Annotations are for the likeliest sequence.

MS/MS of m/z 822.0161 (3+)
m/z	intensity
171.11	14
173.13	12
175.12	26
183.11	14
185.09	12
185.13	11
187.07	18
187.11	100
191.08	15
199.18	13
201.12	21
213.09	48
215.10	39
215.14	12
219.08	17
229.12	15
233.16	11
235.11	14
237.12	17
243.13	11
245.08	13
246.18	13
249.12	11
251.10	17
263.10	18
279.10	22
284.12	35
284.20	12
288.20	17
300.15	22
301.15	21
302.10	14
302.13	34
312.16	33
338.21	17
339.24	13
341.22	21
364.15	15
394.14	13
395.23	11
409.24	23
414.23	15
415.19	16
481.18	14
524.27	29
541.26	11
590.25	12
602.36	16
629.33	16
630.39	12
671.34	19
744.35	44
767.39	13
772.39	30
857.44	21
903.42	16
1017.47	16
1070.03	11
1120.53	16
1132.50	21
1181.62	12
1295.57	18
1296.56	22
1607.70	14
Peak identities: 246.18 (y2), 409.24 (y3), 524.27 (y4), 671.34 (y5), 772.39 (y6), 903.42 (y7), 1017.47 (y8), 1132.50 (y9), 1295.57 (y10), 215.10 (b2), 302.13 (b3), 284.12 (b3-H2O), 187.11 (a2), 312.16 (internal-PDV), 364.15 (internal-TFD), 394.14 (internal-MFD), 481.18 (internal-SMFD), 590.25 (internal-PDVYD), 1296.56 (y10 13C)
Best match: DVSMFDYPDVYDNMTFDYVK (prob. 99%)
Molecular formula: C112H154N22O37S2
Precursor error: -0.9 ppm
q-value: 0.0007
Species: Acetivibrio thermocellus
Precursor neutral mass: 2463.026 Da

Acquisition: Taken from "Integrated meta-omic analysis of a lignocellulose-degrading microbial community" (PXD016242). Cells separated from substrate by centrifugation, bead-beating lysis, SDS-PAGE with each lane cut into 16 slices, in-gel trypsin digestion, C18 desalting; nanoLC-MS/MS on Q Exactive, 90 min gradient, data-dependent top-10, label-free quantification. Proteins were subjected to digestion with trypsin. Fragmentation was carried out by HCD, with Q Exactive as the instrument.